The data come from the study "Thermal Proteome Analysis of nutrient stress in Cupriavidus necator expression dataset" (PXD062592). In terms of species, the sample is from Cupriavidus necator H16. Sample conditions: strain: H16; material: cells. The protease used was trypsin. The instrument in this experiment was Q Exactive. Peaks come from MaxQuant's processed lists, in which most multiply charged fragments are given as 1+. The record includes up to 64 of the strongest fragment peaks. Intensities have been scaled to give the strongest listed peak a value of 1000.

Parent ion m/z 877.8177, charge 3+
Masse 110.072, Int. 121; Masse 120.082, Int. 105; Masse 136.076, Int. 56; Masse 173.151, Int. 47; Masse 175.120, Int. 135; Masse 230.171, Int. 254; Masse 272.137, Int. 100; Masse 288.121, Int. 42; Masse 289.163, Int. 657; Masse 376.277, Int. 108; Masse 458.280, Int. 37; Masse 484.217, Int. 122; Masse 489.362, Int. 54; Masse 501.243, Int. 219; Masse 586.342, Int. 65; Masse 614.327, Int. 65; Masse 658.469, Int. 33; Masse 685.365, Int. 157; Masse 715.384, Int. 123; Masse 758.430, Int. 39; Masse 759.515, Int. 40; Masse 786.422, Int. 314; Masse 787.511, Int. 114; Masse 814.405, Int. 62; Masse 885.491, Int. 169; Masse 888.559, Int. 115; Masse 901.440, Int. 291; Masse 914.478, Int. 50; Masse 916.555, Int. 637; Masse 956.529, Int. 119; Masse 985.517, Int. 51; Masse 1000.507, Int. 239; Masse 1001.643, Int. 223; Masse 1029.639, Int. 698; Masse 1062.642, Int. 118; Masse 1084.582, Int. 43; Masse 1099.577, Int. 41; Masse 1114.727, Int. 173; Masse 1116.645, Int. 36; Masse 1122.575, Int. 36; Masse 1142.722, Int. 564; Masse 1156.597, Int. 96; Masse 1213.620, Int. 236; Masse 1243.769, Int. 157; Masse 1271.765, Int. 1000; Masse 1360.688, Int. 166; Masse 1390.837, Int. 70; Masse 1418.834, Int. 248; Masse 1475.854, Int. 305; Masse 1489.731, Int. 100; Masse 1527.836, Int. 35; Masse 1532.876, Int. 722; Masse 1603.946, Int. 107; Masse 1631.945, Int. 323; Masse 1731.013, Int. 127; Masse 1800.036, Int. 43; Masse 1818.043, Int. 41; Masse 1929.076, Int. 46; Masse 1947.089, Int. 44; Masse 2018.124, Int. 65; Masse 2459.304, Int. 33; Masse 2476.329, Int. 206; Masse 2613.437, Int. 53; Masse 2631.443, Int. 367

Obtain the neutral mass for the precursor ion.
2630.431 Da, i.e. (m/z − 1.00728) × 3.

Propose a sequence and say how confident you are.
[TMT6plex]-AK[TMT6plex]EELIEFGGVVSEALPDNR, probability 99%

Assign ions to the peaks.
y1 = 175.120 | y2 = 289.163 | y4 = 501.243 | y5 = 614.327 | y6 = 685.365 | y7 = 814.405 | y8 = 901.440 | y9 = 1000.507 | y10 = 1099.577 | y11 = 1156.597 | y12 = 1213.620 | y13 = 1360.688 | y14 = 1489.731 | b2 = 658.469 | b3 = 787.511 | b4 = 916.555 | b5 = 1029.639 | b6 = 1142.722 | b7 = 1271.765 | b8 = 1418.834 | b9 = 1475.854 | b10 = 1532.876 | b11 = 1631.945 | b12 = 1731.013 | b13 = 1818.043 | b14 = 1947.089 | b15 = 2018.124 | y2-NH3 = 272.137 | y4-NH3 = 484.217 | b10-NH3++ = 758.430 | b13-H2O = 1800.036 | b14-H2O = 1929.076 | a3 = 759.515 | a4 = 888.559 | a5 = 1001.643 | a6 = 1114.727 | a7 = 1243.769 | a8 = 1390.837 | a11 = 1603.946 | p = 2631.443 | internal-SEA = 288.121 | imm. F = 120.082 | cleaved tag = 230.171

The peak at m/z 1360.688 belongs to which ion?
Ion: y13. m/z: 1360.688. Corresponds to the last 13 residues (FGGVVSEALPDNR), charge 1+.